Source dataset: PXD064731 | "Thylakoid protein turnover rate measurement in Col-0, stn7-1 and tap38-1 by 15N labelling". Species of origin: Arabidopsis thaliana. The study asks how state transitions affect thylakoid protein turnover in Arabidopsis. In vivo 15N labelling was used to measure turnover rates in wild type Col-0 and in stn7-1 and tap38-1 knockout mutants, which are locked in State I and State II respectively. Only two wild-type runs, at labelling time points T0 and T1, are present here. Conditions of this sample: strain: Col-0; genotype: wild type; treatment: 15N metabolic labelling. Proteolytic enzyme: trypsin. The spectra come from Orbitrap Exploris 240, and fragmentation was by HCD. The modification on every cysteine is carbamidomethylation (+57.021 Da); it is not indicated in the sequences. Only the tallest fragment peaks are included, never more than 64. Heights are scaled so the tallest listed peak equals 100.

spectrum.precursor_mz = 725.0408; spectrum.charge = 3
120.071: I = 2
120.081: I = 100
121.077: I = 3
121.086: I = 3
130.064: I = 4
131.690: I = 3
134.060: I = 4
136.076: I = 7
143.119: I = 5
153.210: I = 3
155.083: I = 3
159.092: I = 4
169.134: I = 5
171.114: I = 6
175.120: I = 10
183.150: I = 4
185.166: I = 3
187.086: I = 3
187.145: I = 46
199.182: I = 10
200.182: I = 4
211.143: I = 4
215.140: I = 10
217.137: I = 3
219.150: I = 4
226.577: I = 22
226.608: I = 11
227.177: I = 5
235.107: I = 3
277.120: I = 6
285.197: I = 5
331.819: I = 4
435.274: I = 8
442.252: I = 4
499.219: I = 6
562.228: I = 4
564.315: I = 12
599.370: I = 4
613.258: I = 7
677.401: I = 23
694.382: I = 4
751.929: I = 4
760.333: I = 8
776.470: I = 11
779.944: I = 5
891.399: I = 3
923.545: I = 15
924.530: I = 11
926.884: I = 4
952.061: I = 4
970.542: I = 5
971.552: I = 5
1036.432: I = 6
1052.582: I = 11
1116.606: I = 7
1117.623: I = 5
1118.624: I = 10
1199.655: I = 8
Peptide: TIPTDGQNFFEFVLEFIR
Confidence: high, 99%
Also possible: none
Molecular formula: C103H149N23O29
Monoisotopic mass: 2172.0892 Da
Bond coverage: 9 of 17
Peptide ends: one end was not made by the enzyme
Fragment ions:
- y1 +R, 175.120
- y3 +FI, 435.274
- y4 +E, 564.315
- y5 +L, 677.401
- y6 +V, 776.470
- y7 +F, 923.545
- y8 +E, 1052.582
- y9 +F, 1199.655
- b2 +TI, 215.140
- a2, 187.145
- internal IP-28, 183.150
- internal IP, 211.143
- internal FE, 277.120
- internal PTDGQ, 499.219
- internal PTDGQN, 613.258
- Imm-F, 120.081
- Imm-F isotope, 121.086